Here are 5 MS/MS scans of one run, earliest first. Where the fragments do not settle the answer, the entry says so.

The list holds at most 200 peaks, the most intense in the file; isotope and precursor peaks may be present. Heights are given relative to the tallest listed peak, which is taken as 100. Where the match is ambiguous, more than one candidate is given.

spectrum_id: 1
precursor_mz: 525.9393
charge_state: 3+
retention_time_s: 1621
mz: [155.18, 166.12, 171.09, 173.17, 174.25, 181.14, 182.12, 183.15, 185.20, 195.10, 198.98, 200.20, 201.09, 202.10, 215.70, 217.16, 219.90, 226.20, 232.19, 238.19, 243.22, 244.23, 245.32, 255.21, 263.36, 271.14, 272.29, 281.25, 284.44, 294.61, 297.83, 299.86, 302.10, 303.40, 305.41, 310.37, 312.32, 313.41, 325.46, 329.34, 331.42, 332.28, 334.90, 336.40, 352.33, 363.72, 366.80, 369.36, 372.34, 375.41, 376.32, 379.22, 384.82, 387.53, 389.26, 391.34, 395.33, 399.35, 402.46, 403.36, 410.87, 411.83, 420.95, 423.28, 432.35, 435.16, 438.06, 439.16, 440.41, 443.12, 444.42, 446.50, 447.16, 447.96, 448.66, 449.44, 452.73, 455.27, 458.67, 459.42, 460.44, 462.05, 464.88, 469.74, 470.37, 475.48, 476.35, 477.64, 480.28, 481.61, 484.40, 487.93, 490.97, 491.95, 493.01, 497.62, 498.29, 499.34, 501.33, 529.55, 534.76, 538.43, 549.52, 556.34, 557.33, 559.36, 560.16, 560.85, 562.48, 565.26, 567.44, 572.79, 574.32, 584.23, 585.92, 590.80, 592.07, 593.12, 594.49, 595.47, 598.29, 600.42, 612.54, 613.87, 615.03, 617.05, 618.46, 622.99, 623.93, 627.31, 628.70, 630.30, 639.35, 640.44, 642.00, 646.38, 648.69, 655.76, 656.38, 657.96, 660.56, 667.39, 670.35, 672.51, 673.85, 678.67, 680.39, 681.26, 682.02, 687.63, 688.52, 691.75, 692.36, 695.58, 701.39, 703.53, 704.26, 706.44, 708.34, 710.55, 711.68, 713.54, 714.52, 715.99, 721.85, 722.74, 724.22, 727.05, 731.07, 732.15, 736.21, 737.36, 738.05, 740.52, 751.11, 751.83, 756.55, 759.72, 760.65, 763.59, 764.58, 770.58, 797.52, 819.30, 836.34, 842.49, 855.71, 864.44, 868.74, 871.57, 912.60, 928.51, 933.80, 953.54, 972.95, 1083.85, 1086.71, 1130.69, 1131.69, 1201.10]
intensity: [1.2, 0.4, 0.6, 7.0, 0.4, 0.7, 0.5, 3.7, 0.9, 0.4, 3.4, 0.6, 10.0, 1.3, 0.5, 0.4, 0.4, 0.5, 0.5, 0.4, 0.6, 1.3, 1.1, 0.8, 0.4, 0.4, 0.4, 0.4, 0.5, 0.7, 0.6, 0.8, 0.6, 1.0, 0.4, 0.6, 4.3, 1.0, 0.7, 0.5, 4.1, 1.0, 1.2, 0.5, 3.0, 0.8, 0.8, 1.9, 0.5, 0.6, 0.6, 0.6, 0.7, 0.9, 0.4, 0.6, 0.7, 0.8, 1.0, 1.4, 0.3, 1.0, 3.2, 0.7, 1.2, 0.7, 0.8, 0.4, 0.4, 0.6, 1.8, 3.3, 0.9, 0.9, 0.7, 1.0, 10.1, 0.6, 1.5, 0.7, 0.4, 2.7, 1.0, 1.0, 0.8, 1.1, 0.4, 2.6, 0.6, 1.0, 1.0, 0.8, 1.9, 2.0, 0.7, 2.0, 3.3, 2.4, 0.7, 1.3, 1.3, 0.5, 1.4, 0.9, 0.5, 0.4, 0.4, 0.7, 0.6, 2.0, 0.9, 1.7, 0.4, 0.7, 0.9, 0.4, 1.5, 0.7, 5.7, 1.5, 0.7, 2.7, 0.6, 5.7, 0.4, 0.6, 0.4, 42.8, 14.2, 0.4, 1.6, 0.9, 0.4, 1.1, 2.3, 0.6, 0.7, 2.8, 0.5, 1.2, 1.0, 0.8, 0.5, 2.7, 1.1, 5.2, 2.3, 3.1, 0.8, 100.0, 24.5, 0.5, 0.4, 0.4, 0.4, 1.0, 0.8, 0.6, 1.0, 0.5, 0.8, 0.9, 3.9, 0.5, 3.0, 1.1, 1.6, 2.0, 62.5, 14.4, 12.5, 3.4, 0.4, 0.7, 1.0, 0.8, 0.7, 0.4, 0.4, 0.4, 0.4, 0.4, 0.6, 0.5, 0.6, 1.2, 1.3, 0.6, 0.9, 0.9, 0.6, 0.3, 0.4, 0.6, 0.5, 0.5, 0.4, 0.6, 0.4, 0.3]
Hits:
1. LSEGFSIHTRDSPK as its M+2 isotope, 0.99
Ion assignments: 687.63 (y12^2), 731.07 (y13^2), 452.73 (y12-H2O^3), 201.09 (b2), 173.17 (a2), 594.49 (y10^2), 678.67 (y12-H2O^2), 312.32 (b3-H2O), 331.42 (y3), 714.52 (b13^2), 183.15 (b2-H2O), 446.50 (y4), 420.95 (y7^2), 352.33 (y6^2), 477.64 (y8^2)

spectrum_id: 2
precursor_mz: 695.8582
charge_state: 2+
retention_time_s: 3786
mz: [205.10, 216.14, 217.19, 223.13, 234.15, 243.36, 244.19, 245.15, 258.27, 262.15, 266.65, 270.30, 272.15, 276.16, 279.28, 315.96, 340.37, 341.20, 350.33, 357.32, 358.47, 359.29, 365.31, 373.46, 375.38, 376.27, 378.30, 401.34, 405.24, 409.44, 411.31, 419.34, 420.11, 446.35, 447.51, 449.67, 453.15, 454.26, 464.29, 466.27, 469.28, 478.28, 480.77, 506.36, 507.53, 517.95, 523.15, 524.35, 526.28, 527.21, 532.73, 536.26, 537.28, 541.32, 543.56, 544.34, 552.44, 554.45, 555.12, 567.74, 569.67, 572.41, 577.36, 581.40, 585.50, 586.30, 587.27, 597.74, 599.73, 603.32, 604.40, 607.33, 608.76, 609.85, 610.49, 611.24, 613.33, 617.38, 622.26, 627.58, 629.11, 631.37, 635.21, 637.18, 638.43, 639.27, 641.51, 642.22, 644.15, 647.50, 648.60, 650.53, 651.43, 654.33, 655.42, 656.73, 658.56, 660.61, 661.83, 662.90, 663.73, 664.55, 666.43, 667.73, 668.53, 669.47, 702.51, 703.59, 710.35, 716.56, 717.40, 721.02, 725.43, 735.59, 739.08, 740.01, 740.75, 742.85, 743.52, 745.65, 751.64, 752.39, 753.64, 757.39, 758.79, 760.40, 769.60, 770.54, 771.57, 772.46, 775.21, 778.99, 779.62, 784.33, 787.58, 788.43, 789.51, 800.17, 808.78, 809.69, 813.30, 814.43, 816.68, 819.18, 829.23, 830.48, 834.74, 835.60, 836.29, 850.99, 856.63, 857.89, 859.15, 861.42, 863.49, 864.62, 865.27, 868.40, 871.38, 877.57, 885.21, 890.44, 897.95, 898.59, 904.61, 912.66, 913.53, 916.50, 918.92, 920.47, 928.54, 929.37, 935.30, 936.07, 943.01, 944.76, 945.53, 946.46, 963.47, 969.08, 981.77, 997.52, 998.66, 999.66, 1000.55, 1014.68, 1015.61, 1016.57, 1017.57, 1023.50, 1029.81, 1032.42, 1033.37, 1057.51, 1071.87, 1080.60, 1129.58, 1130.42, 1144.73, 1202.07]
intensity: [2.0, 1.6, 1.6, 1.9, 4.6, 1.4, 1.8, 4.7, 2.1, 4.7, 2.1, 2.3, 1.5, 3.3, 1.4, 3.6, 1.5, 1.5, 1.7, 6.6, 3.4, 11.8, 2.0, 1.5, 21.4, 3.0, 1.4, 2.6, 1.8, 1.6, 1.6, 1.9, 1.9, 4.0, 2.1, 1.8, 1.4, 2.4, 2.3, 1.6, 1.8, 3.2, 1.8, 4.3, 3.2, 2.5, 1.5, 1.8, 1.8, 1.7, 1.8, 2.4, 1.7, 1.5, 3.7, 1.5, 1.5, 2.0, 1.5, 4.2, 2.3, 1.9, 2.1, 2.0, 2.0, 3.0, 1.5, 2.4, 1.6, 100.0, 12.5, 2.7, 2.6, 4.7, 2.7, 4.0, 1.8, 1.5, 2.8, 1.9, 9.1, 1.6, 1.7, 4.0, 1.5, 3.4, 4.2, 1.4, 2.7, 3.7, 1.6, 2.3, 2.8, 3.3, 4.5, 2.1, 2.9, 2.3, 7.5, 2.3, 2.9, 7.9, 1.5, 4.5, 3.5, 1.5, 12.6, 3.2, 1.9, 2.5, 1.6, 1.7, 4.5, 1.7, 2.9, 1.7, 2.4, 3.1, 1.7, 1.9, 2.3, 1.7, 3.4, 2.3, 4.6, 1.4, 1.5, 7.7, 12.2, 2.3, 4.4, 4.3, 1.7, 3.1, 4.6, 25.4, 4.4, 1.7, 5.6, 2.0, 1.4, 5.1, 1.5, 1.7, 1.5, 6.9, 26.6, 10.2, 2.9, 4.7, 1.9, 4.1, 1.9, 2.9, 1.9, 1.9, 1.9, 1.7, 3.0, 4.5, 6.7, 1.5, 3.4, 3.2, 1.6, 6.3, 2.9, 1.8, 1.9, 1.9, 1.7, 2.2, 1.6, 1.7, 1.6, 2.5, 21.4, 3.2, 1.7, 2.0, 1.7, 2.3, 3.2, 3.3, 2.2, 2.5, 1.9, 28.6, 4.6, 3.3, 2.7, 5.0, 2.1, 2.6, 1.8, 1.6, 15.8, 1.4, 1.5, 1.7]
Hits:
1. NFLAN[Deamidated]QVPFPSR, 0.85
2. NFLANQ[Deamidated]VPFPSR, 0.15
The doubt is over which residue is modified.
Ion assignments for the leading candidate: 603.32 (y5), 1016.57 (y9), 788.43 (b7), 375.38 (b3), 945.53 (y8), 1129.58 (y10 or b10), 702.51 (y6), 604.40 (y5 M+1), 359.29 (y3), 830.48 (y7), 357.32 (b3-H2O), 1017.57 (y9 M+1), 234.15 (a2), 789.51 (b7 M+1), 506.36 (y4), 446.35 (b4), 946.46 (y8 M+1), 703.59 (y6 M+1), 376.27 (b3 M+1), 586.30 (y5-NH3), 587.27 (y5-NH3 M+1)

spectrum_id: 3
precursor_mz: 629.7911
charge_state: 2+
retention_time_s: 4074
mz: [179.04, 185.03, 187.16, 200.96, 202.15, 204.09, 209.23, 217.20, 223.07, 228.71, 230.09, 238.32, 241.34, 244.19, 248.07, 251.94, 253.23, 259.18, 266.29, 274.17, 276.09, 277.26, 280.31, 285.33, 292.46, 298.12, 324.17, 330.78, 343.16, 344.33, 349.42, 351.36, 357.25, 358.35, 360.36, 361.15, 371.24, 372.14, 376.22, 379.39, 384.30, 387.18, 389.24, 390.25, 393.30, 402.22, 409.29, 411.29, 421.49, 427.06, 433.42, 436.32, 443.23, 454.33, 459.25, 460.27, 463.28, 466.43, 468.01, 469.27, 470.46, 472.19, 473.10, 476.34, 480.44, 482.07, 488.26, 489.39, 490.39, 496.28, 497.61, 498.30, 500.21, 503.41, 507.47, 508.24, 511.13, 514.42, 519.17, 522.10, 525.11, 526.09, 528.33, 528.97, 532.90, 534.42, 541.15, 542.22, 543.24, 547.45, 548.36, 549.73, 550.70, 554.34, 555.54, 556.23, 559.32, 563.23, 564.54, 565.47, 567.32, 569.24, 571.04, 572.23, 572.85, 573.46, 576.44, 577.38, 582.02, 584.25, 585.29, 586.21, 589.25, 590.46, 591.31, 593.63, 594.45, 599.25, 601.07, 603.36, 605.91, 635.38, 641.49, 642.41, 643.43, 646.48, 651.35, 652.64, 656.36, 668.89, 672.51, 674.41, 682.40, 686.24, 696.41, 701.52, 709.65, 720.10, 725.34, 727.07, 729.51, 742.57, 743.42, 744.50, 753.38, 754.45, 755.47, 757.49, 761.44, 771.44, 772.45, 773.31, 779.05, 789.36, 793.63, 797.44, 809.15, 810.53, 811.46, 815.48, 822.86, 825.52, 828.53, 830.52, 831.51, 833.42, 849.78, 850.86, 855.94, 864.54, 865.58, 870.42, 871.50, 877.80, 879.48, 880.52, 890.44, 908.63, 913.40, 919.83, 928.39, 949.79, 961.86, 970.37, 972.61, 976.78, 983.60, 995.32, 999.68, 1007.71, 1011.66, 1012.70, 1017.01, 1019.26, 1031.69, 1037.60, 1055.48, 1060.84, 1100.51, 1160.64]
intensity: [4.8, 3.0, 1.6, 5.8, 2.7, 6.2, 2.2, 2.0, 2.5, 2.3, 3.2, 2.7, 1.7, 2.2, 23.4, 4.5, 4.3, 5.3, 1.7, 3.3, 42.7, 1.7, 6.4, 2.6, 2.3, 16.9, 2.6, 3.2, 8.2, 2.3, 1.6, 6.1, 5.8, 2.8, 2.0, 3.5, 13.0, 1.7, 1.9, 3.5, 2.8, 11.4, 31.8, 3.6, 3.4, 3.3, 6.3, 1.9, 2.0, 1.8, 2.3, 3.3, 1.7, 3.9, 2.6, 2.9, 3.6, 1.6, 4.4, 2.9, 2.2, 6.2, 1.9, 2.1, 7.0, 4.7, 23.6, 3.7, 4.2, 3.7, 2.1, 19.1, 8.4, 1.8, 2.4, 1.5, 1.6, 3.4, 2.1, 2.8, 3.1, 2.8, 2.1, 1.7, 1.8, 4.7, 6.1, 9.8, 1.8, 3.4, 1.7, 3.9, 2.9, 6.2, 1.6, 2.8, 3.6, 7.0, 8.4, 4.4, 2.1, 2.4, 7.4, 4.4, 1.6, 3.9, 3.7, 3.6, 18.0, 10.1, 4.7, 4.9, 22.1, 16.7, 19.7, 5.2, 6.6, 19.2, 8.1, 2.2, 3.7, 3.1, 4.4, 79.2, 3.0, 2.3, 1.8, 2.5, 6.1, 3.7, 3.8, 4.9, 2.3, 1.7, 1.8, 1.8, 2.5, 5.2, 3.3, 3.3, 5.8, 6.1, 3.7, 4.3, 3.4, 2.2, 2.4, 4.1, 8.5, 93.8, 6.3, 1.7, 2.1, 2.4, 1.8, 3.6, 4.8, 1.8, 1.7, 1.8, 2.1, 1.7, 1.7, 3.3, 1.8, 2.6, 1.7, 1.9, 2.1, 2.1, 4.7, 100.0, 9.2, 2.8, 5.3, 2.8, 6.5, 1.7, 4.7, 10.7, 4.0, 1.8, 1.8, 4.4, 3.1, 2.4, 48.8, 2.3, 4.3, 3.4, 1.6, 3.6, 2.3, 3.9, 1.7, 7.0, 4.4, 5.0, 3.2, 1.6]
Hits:
1. N[Deamidated]C[Carbamidomethyl]IVEGSFFGK, 0.99
Ion assignments: 870.42 (y8), 771.44 (y7), 642.41 (y6), 983.60 (y9), 276.09 (b2), 389.24 (b3), 488.26 (b4), 248.07 (a2), 599.25 (b5-H2O), 498.30 (y4), 371.24 (b3-H2O), 871.50 (y8 M+1), 761.44 (b7), 890.44 (b8-H2O), 772.45 (y7 M+1), 351.36 (y3), 656.36 (b6-H2O), 259.18 (b2-NH3), 674.41 (b6), 1055.48 (b9), 489.39 (b4 M+1), 390.25 (b3 M+1), 753.38 (y7-H2O), 643.43 (y6 M+1), 460.27 (a4), 567.32 (y5-H2O)

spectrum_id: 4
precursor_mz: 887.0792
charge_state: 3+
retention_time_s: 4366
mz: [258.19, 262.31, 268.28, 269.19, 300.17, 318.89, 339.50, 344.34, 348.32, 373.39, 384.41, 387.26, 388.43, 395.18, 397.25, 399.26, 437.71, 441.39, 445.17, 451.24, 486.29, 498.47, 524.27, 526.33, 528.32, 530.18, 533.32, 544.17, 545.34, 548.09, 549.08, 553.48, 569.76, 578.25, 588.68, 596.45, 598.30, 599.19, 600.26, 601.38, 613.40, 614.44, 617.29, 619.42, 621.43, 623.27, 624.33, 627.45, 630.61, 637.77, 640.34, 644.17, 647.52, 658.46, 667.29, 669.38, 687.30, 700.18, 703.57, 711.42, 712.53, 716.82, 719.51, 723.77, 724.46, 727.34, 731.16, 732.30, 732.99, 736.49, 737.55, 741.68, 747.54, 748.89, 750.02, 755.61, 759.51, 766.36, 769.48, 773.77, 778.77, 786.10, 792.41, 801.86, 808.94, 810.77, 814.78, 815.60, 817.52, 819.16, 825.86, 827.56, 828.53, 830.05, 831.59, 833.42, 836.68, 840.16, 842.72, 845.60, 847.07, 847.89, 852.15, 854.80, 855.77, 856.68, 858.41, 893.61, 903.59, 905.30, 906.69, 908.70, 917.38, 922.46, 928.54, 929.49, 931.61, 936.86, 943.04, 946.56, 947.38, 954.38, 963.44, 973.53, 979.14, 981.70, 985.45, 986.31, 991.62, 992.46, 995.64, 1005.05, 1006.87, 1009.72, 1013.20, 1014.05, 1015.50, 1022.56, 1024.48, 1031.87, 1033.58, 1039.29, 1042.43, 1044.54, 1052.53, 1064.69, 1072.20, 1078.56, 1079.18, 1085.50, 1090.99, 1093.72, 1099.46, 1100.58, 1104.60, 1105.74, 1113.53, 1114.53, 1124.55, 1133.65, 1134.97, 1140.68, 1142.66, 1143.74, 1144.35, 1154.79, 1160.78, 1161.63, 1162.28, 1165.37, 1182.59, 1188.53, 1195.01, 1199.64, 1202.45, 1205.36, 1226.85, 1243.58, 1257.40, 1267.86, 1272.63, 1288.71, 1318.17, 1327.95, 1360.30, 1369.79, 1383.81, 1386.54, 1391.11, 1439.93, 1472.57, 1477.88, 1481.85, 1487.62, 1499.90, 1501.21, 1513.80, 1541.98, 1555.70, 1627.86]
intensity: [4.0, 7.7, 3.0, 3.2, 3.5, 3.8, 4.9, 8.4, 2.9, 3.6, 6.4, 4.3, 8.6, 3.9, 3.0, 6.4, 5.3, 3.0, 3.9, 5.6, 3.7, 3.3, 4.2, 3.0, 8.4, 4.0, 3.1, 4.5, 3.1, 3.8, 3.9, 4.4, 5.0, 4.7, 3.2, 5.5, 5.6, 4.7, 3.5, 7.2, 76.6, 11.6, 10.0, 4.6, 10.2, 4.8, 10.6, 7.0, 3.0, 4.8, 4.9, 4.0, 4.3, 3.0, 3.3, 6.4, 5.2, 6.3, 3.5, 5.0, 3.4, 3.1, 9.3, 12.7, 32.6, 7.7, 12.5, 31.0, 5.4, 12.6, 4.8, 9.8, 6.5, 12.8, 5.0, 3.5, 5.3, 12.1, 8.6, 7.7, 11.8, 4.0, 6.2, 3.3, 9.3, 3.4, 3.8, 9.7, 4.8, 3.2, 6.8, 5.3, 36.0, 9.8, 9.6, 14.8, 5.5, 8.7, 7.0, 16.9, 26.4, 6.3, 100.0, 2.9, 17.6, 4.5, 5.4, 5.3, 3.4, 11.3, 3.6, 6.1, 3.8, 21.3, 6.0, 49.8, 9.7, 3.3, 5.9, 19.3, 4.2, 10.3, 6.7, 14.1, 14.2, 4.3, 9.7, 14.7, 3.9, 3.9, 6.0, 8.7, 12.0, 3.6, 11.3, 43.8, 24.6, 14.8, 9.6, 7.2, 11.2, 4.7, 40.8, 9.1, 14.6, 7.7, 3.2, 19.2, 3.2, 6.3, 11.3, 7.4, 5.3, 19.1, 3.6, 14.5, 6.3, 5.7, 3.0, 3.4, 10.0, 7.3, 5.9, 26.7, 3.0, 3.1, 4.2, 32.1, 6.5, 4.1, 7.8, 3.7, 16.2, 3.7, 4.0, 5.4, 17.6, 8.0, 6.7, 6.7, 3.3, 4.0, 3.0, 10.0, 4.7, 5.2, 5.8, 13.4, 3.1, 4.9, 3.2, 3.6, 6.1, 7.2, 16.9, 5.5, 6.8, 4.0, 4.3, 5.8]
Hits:
1. AGRVC[Carbamidomethyl]EDGGPGEC[Carbamidomethyl]RPGAAARGEGAGSR as its M+2 isotope, 0.35
2. anything else, 0.65
Ion assignments: 1042.43 (y12-NH3), 828.53 (b16^2), 1013.20 (b20^2), 1134.97 (b23^2), 830.05 (y17^2), 931.61 (y10), 985.45 (y11-NH3), 544.17 (b5)

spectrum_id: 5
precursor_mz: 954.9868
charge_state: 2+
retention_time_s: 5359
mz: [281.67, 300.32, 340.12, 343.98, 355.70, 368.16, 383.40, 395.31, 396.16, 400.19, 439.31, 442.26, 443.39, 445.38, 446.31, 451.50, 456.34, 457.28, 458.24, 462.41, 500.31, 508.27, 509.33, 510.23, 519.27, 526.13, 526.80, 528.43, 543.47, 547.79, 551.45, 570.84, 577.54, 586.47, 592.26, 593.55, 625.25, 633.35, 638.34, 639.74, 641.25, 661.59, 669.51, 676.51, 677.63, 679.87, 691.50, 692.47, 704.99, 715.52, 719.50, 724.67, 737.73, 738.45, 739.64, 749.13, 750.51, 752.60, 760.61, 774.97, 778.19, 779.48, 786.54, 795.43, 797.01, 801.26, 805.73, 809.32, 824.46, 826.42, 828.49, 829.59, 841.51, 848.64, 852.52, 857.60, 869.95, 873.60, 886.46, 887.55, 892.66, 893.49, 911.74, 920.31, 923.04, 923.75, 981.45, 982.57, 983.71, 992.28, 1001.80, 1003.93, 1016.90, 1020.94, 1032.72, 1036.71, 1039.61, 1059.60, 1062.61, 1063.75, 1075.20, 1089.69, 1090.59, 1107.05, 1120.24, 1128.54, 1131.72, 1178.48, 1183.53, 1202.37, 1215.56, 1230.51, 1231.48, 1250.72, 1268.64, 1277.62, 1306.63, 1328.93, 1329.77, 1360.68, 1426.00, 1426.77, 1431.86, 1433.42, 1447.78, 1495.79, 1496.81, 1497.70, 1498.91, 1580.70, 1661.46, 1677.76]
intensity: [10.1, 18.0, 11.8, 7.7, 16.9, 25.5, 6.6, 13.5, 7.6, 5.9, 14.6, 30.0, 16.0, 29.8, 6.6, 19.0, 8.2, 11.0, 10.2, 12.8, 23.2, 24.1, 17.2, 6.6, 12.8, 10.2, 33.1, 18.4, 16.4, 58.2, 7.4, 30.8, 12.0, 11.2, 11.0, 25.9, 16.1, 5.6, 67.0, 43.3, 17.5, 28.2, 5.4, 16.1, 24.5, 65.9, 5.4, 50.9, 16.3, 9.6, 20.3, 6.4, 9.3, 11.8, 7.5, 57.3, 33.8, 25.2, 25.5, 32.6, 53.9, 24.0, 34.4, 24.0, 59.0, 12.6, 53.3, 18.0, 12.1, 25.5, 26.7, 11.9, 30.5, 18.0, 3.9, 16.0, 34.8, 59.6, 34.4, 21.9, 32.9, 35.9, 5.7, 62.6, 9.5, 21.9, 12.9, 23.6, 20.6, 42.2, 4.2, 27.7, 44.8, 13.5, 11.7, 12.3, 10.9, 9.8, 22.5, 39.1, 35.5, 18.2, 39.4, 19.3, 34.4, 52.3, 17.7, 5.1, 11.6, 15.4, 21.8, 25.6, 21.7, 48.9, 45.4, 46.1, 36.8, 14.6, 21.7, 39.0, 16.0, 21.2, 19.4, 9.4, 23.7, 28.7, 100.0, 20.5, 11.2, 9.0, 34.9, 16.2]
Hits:
1. VLSLPMDLFN[Deamidated]SVM[Oxidation]NVGR, 0.45
2. VLSLPMDLFNSVM[Oxidation]N[Deamidated]VGR, 0.40
The doubt is over which residue is modified.
Ion assignments for the leading candidate: 1496.81 (y13), 749.13 (y13^2), 805.73 (y14^2), 1268.64 (y11), 893.49 (y8), 445.38 (y4), 1447.78 (b13-NH3), 1497.70 (y13 M+1), 300.32 (b3), 1131.72 (b10), 641.25 (b6), 1677.76 (b15), 395.31 (b4-H2O), 577.54 (y10^2), 738.45 (b7-H2O), 592.26 (y5), 446.31 (y4 M+1), 691.50 (y6), 852.52 (b8-NH3)

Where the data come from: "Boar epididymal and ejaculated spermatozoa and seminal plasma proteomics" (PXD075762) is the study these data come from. The sample was prepared from Sus scrofa domesticus. The sample: strain: Pietrain; material: epididymal spermatozoa; health: mature fertile; fraction: gel band 14; extract: SDS extraction, SDS-PAGE in-gel tryptic digest. Digestion protease: trypsin. Spectra were recorded on LTQ Orbitrap Velos using CID fragmentation. The fragment scans are low resolution (about ±0.5 m/z).